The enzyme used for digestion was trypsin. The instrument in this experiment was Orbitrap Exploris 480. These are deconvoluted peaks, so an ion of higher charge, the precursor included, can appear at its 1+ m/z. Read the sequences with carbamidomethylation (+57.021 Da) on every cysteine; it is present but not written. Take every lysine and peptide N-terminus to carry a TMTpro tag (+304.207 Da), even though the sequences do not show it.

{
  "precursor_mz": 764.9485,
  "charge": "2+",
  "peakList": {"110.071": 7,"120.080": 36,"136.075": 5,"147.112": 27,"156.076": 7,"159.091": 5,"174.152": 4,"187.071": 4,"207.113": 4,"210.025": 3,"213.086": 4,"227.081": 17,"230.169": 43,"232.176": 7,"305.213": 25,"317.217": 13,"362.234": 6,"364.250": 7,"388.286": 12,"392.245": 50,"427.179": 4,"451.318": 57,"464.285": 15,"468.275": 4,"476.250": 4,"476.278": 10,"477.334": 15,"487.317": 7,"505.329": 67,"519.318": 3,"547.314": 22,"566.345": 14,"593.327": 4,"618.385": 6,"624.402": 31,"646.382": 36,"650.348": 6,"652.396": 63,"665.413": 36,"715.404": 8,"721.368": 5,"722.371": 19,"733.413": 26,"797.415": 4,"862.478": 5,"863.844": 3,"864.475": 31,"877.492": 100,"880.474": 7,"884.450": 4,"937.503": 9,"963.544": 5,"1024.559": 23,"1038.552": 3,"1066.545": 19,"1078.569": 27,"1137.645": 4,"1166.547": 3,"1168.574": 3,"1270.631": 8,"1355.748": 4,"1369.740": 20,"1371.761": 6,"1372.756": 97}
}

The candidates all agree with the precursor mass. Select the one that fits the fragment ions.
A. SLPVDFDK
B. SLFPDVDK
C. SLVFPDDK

Candidate B: SLFPDVDK. Number of matched b and y ions: 8 for A, 12 for B and 8 for C.

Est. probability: 99%
Peak identities: 120.08 is F immonium; 213.09 is internal PD; 305.21 is tag ion; 364.25 is a1+; 392.25 is b1+; 427.18 is internal PDVD; 451.32 is y1+; 477.33 is a2+; 487.32 is b2-H2O+; 505.33 is b2+; 566.35 is y2+; 624.40 is a3+; 652.40 is b3+; 665.41 is y3+; 864.48 is b5+; 877.49 is y5+; 963.54 is b6+; 1024.56 is y6+; 1078.57 is b7+; 1137.65 is y7+